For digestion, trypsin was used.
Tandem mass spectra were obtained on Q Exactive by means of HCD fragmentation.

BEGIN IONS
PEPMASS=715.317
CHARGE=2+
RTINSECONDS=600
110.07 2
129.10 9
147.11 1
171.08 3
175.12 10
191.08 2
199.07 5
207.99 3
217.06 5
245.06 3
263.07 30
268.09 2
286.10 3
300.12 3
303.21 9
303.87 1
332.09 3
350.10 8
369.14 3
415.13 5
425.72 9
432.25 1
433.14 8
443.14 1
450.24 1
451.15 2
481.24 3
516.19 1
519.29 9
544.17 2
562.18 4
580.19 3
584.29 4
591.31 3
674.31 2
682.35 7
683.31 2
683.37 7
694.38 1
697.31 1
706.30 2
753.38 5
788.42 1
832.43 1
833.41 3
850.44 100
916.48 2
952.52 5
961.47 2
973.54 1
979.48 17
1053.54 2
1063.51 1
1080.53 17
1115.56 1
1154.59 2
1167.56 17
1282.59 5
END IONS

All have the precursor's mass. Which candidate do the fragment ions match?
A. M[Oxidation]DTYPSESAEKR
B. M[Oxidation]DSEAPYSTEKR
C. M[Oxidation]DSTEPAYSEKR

Answer: C

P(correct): 99%
Annotated peaks:
175.12,y(1)
199.07,b(2)-CH4SO
245.06,b(2)-H2O
263.07,b(2)
286.10,b(3)-CH4SO
303.21,y(2)
332.09,b(3)-H2O
350.10,b(3)
425.72,y(7)++
432.25,y(3)
433.14,b(4)-H2O
451.15,b(4)
481.24,y(8)-H2O++
516.19,b(5)-CH4SO
519.29,y(4)
562.18,b(5)-H2O
580.19,b(5)
584.29,y(10)++
682.35,y(5)
683.31,p-CH4SO++
706.30,p-H2O++
753.38,y(6)
832.43,y(7)-H2O
833.41,y(7)-NH3
850.44,y(7)
961.47,y(8)-H2O
979.48,y(8)
1080.53,y(9)
1167.56,y(10)
1282.59,y(11)